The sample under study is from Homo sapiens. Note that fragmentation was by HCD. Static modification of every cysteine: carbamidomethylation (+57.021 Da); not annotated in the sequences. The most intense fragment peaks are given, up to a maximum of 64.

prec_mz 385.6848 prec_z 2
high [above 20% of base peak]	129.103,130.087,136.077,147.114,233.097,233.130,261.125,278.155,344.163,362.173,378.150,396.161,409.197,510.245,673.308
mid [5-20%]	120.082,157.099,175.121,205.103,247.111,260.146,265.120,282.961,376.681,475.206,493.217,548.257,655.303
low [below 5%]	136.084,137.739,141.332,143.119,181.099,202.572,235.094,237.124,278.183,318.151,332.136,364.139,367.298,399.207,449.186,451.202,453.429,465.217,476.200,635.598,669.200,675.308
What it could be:
- PYTMMK, probability 99%
Modified residues: none
Molecular formula: C34H55N7O9S2
Explained intensity: 90%
Bond coverage: 5 of 5
Protein: Solute carrier family 25 member 3 (SLC25A3, Q00325)
Order not fixed by the main ion series: none
Peak identities:
- y1-H2O, 129.10
- y1-NH3, 130.09
- immonium Y, 136.08
- y1, 147.11
- internal-TM-CO, 205.10
- internal-TM, 233.10
- a2, 233.13
- internal-YT-CO, 237.12
- y4-NH3^2, 247.11
- y2-H2O, 260.15
- b2, 261.13
- internal-YT, 265.12
- y2, 278.16
- b3-H2O, 344.16
- b3, 362.17
- internal-TMM, 364.14
- parent-H2O^2, 376.68
- internal-YTM-H2O, 378.15
- internal-YTM, 396.16
- y3, 409.20
- a4, 465.22
- b4-H2O, 475.21
- b4, 493.22
- y4, 510.25
- y5-H2O, 655.30
- y5, 673.31